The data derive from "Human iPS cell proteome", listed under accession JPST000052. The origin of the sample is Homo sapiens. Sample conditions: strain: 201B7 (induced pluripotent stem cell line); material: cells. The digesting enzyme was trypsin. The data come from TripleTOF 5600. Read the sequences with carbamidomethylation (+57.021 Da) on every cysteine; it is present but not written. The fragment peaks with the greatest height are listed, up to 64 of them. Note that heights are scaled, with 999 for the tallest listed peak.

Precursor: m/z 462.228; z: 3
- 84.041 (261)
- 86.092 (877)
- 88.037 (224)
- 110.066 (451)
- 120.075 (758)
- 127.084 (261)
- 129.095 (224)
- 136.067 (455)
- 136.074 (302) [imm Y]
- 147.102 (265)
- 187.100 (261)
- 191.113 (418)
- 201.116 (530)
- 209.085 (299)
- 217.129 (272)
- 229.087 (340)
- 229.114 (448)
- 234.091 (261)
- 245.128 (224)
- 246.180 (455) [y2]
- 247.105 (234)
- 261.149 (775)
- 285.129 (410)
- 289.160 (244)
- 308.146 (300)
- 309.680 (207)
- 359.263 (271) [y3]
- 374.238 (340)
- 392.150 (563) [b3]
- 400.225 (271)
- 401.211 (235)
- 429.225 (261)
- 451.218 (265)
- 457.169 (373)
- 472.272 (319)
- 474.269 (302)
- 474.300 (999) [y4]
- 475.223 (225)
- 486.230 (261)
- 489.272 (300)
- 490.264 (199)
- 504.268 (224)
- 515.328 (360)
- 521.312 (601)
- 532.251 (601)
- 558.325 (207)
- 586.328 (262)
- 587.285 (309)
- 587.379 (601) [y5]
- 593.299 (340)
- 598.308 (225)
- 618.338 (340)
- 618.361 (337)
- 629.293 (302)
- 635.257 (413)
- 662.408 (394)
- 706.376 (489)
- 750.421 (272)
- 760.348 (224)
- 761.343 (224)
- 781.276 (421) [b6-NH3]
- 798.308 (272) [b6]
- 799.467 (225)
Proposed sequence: NNYENYIDIVK
Conf.: 0.95
Mods: none
Theoretical neutral mass: 1383.6670 Da
Share of listed intensity explained: 17%
Backbone bonds with an ion: 5 of 10
Source protein: Polynucleotide 5'-hydroxyl-kinase NOL9 (NOL9, Q5SY16)
Organism: Homo sapiens
Observed mass: 1383.662 Da